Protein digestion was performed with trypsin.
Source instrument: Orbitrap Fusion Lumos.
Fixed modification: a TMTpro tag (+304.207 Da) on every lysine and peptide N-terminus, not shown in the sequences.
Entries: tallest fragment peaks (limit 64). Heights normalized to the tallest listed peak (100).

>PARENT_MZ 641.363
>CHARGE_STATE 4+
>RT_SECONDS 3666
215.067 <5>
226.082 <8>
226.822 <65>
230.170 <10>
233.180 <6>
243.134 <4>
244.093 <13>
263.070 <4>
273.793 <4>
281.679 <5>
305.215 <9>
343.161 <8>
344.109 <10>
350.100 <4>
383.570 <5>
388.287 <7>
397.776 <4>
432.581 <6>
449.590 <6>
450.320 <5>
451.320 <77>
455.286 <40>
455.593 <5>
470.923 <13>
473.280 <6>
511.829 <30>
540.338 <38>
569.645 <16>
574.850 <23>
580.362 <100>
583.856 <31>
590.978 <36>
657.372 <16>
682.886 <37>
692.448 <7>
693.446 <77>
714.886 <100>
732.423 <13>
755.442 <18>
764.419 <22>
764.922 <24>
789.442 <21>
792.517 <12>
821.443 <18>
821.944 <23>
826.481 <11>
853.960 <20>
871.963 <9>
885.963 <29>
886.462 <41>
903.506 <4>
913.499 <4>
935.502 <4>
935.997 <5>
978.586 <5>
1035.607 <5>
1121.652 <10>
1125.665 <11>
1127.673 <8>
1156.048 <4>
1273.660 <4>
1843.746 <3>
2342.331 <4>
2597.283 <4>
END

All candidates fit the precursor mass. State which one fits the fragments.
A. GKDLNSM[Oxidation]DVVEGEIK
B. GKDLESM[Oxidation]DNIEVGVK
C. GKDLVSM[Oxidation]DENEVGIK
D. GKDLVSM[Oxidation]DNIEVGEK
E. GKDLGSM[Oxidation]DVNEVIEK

GKDLGSM[Oxidation]DVNEVIEK, choice E. Ion types: b and y; matched: 7 for A, 4 for B, 4 for C, 6 for D and 16 for E.

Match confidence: 99%
Fragment matches: 451.320 [y1], 580.362 [y2], 693.446 [y3], 792.517 [y4], 1035.607 [y6], 397.776 [b2(2+)], 455.286 [b3(2+)], 511.829 [b4(2+)], 540.338 [b5(2+)], 583.856 [b6(2+)], 657.372 [b7(2+)], 714.886 [b8(2+)], 764.419 [b9(2+)], 821.443 [b10(2+)], 885.963 [b11(2+)], 935.502 [b12(2+)], 281.679 [y2-18(2+)], 574.850 [b6-18(2+)], 226.082 [int(NE-18)], 243.134 [int(IE)], 244.093 [int(NE)], 263.070 [int(M[Oxidation]D)], 343.161 [int(VNE)], 350.100 [int(SM[Oxidation]D)], 305.215 [cleaved tag], 764.922 [b9(2+) isotope], 821.944 [b10(2+) isotope], 886.462 [b11(2+) isotope], 935.997 [b12(2+) isotope]